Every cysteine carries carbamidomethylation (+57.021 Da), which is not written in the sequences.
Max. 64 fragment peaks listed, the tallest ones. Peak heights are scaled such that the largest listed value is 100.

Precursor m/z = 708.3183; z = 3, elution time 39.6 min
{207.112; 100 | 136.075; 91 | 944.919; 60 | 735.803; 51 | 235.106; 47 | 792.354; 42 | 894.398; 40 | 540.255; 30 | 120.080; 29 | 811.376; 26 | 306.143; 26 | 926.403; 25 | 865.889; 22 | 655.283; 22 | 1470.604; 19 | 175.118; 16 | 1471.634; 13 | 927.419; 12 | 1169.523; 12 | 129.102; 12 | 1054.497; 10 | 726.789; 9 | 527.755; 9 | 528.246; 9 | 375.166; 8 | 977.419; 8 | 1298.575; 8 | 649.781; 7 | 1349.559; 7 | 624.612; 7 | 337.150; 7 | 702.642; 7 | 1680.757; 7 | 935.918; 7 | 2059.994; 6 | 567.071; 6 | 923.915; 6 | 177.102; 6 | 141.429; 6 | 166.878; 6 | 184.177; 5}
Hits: {"AYTGFIGDEDKDGVDMAYR": "confident"}
Theoretical neutral mass: 2121.9313 Da
Mass error: +0.8 ppm
Matched intensity: 84%
Bond coverage: 13 of 18
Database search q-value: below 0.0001
Organism: Caenorhabditis elegans
Precursor neutral mass: 2121.933 Da
Order not shown by the fragments: A1-Y2, G7-D8, G13-V14, M16-Y18
Marked peaks: a2 = 207.11, imm. Y = 136.08, y17^2 = 944.92, y13^2 = 735.80, b2 = 235.11, b15^2 = 792.35, y16^2 = 894.40, b5 = 540.26, imm. F = 120.08, y7 = 811.38, internal-TGF = 306.14, y8 = 926.40, y15^2 = 865.89, y5 = 655.28, y13 = 1470.60, y1 = 175.12, y10 = 1169.52, y9 = 1054.50, y9^2 = 527.76, b4-H2O = 375.17, y11 = 1298.58, y11^2 = 649.78, parent-NH3^3 = 702.64, y17-H2O^2 = 935.92

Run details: Sampled organism(s): Caenorhabditis elegans. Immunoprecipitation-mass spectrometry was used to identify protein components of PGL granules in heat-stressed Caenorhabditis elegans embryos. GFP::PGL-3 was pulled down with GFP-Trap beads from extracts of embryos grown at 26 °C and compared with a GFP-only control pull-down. Sample conditions: material: embryos; treatment: heat stress (26 °C); extract: GFP-Trap immunoprecipitation. enzyme=trypsin. Acquisition details: instrument Orbitrap Exploris 480, fragmentation HCD.